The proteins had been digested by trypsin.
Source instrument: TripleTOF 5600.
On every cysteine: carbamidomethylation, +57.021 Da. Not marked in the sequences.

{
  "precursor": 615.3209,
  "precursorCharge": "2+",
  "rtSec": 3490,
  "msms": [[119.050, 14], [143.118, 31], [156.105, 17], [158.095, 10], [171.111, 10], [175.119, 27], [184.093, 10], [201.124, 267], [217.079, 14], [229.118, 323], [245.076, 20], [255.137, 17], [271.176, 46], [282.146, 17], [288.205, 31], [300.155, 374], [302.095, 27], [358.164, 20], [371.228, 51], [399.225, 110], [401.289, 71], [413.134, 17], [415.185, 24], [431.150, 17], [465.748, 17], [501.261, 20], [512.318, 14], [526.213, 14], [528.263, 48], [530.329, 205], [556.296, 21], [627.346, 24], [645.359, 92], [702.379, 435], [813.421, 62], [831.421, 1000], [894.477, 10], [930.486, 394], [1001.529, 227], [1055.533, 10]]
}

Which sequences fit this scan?
* DLAVEGN(deam)EIIR, probability 0.99

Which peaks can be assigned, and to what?
175.12 [y(1)], 288.21 [y(2)], 401.29 [y(3)], 530.33 [y(4)], 645.36 [y(5)], 702.38 [y(6)], 831.42 [y(7)], 930.49 [y(8)], 465.75 [y(8)++], 1001.53 [y(9)], 501.26 [y(9)++], 229.12 [b(2)], 300.16 [b(3)], 399.23 [b(4)], 528.26 [b(5)], 1055.53 [b(10)], 158.10 [y(1)-NH3], 271.18 [y(2)-NH3], 512.32 [y(4)-H2O], 627.35 [y(5)-H2O], 813.42 [y(7)-H2O], 282.15 [b(3)-H2O], 201.12 [a(2)], 371.23 [a(4)], 245.08 [internal N(deam)E], 358.16 [internal N(deam)EI], 415.19 [internal GN(deam)EI]

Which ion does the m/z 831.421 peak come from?
The identity of the m/z 831.421 peak is y(7): the last 7 residues (EGNEIIR), charge 1+.

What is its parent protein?
Ribulose bisphosphate carboxylase large chain (rbcL, O03042), residues 436 to 446.

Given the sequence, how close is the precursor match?
-2.2 ppm, based on a calculated m/z of 615.3222.

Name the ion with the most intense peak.
Ion: y(7). m/z: 831.421. Corresponds to the last 7 residues (EGNEIIR), charge 1+.